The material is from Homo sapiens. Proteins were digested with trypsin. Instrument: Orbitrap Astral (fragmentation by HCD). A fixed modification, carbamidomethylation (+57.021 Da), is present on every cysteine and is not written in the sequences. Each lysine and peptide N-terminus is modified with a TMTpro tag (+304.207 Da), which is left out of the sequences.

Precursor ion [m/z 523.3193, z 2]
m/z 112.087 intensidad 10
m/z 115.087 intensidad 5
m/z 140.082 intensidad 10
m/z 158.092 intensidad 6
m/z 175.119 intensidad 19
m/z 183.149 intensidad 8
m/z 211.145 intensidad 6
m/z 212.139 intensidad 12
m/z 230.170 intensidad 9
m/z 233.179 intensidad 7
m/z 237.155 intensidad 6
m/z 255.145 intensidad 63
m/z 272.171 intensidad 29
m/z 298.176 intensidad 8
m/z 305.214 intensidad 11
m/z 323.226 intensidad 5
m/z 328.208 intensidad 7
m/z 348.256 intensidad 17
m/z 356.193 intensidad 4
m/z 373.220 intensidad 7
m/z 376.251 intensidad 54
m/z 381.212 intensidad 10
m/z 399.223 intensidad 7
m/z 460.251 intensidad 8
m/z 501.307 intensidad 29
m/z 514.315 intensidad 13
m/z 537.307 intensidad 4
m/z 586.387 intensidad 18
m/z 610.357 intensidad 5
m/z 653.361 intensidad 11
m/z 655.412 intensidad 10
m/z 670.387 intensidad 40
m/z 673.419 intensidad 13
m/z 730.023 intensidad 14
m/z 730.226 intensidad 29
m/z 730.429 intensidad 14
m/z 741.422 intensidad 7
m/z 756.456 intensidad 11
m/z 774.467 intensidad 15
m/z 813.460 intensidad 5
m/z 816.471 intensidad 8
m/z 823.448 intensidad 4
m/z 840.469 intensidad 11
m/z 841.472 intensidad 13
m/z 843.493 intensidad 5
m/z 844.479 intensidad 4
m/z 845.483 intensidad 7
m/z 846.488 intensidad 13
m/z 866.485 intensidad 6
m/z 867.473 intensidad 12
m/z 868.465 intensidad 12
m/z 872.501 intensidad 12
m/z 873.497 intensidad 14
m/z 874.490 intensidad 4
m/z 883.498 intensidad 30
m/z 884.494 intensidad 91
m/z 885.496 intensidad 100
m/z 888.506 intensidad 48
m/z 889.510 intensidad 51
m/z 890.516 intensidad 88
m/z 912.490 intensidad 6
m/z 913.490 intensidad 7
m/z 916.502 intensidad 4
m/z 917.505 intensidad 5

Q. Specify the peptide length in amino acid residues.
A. It contains 7 residues.

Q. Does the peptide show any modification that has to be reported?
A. Negative.

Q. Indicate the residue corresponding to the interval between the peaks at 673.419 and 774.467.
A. They sit 101.048 apart, and that matches threonine (T) (residue mass 101.048).

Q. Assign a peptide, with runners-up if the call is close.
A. APLSTPR (prob. 99%)

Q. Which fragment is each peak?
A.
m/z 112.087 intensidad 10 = immonium R-NH3
m/z 115.087 intensidad 5 = unassigned
m/z 140.082 intensidad 10 = unassigned
m/z 158.092 intensidad 6 = y1-NH3
m/z 175.119 intensidad 19 = y1
m/z 183.149 intensidad 8 = unassigned
m/z 211.145 intensidad 6 = unassigned
m/z 212.139 intensidad 12 = unassigned
m/z 230.170 intensidad 9 = unassigned
m/z 233.179 intensidad 7 = unassigned
m/z 237.155 intensidad 6 = unassigned
m/z 255.145 intensidad 63 = y2-NH3
m/z 272.171 intensidad 29 = y2
m/z 298.176 intensidad 8 = int. PLS
m/z 305.214 intensidad 11 = cleaved tag
m/z 323.226 intensidad 5 = unassigned
m/z 328.208 intensidad 7 = unassigned
m/z 348.256 intensidad 17 = a1
m/z 356.193 intensidad 4 = y3-NH3
m/z 373.220 intensidad 7 = y3
m/z 376.251 intensidad 54 = b1
m/z 381.212 intensidad 10 = unassigned
m/z 399.223 intensidad 7 = int. PLST
m/z 460.251 intensidad 8 = y4
m/z 501.307 intensidad 29 = unassigned
m/z 514.315 intensidad 13 = precursor-H2O²⁺
m/z 537.307 intensidad 4 = unassigned
m/z 586.387 intensidad 18 = b3
m/z 610.357 intensidad 5 = unassigned
m/z 653.361 intensidad 11 = y6-NH3
m/z 655.412 intensidad 10 = b4-H2O
m/z 670.387 intensidad 40 = y6
m/z 673.419 intensidad 13 = b4
m/z 730.023 intensidad 14 = unassigned
m/z 730.226 intensidad 29 = unassigned
m/z 730.429 intensidad 14 = unassigned
m/z 741.422 intensidad 7 = unassigned
m/z 756.456 intensidad 11 = b5-H2O
m/z 774.467 intensidad 15 = b5
m/z 813.460 intensidad 5 = unassigned
m/z 816.471 intensidad 8 = unassigned
m/z 823.448 intensidad 4 = unassigned
m/z 840.469 intensidad 11 = unassigned
m/z 841.472 intensidad 13 = unassigned
m/z 843.493 intensidad 5 = unassigned
m/z 844.479 intensidad 4 = unassigned
m/z 845.483 intensidad 7 = unassigned
m/z 846.488 intensidad 13 = unassigned
m/z 866.485 intensidad 6 = unassigned
m/z 867.473 intensidad 12 = unassigned
m/z 868.465 intensidad 12 = unassigned
m/z 872.501 intensidad 12 = unassigned
m/z 873.497 intensidad 14 = unassigned
m/z 874.490 intensidad 4 = unassigned
m/z 883.498 intensidad 30 = unassigned
m/z 884.494 intensidad 91 = unassigned
m/z 885.496 intensidad 100 = unassigned
m/z 888.506 intensidad 48 = unassigned
m/z 889.510 intensidad 51 = unassigned
m/z 890.516 intensidad 88 = unassigned
m/z 912.490 intensidad 6 = unassigned
m/z 913.490 intensidad 7 = unassigned
m/z 916.502 intensidad 4 = unassigned
m/z 917.505 intensidad 5 = unassigned

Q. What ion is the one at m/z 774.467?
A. The peak at m/z 774.467 belongs to b5, i.e. the first 5 residues (APLST), charge 1+.

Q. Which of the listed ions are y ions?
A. y1, y2, y3, y4 and y6.